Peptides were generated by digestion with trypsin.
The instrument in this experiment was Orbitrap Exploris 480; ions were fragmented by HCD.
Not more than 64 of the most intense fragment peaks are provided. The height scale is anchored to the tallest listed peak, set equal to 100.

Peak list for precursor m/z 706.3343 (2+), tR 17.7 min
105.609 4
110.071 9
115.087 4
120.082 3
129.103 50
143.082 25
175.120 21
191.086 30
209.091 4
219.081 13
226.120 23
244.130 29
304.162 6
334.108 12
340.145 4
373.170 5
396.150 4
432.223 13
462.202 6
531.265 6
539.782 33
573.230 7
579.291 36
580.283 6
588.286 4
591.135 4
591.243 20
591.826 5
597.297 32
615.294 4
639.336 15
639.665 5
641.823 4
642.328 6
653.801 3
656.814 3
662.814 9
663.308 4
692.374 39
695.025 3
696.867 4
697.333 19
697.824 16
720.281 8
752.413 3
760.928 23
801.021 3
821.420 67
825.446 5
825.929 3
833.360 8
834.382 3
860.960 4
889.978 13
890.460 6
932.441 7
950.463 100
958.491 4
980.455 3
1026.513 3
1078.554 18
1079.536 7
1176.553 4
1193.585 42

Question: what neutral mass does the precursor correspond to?
The m/z less the proton mass (1.00728), all multiplied by 2, is 1410.654 Da.

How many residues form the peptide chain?
Peptide length = 11 residues.

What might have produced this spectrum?
SMDKEELFQER (very high)

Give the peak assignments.
y7 = 950.463 | y6 = 821.420 | y9 = 1193.585 | y5 = 692.374 | y4 = 579.291 | y8^2 = 539.782 | y9^2 = 597.297 | a2 = 191.086 | internal DK = 244.130 | y1 = 175.120 | b5 = 591.243 | parent-18^2 = 697.333 | y8 = 1078.554 | parent-17^2 = 697.824 | y3 = 432.223 | b2 = 219.081 | b3 = 334.108 | y10^2 = 662.814 | b6 = 720.281 | y7-18 = 932.441 | b5-18 = 573.230 | b4 = 462.202 | y8-17^2 = 531.265 | y2 = 304.162 | internal DKE = 373.170 | y9-17 = 1176.553 | y9-18^2 = 588.286 | imm. F = 120.082 | b8 = 980.455 | y10-18^2 = 653.801

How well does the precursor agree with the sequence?
The theoretical value, m/z 706.3297, yields a relative error of +6.5 ppm.

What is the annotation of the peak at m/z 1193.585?
m/z 1193.585 = y9; the last 9 residues (DKEELFQER), charge 1+.

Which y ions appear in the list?
y1, y2, y3, y4, y5, y6, y7, y8, y9 and y10.